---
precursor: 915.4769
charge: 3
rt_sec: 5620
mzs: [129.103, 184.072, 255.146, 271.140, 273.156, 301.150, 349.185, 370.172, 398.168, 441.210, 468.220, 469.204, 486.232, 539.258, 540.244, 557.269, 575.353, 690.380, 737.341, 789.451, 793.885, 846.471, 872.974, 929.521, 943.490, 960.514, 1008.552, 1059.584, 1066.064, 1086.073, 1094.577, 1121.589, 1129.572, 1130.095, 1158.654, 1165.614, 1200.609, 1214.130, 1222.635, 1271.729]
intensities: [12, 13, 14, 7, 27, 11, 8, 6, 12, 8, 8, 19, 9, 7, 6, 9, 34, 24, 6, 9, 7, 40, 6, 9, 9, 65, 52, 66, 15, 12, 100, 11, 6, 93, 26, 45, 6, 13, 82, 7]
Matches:
1. GSGVNAAGDGTIREGMLVVNGVDLLSSR [99%]
Chemical formula: C113H194N36O41S; Monoisotopic mass: 2743.3923 Da; Precursor mass error: +6.0 ppm; Explained intensity: 94%; Bond coverage: 17 of 27; Organism: Homo sapiens; Precursor neutral mass: 2743.409 Da; Order taken from the database: G1-V4, G10-T11, R13-M16, S26-R28
Fragment matches:
184.072	b3-H2O
271.140	int GVN
273.156	a4
301.150	b4
349.185	y3
398.168	b5-NH3
468.220	b6-H2O
469.204	b6-NH3
486.232	b6
539.258	b7-H2O
540.244	b7-NH3
557.269	b7
575.353	y5
690.380	y6
737.341	b16++
789.451	y7
793.885	b17++
846.471	y8
872.974	y16++
929.521	y17++
943.490	y9-NH3
960.514	y9
1008.552	y19++
1059.584	y10
1066.064	y20++
1086.073	y21-NH3++
1094.577	y21++
1121.589	y22-NH3++
1130.095	y22++
1158.654	y11
1165.614	y23++
1214.130	y24-NH3++
1222.635	y24++
1271.729	y12

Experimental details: Sample species: Homo sapiens. The sample: material: saliva; clinical group: healthy. Peptides were produced with trypsin as the protease. Fragmentation method: HCD.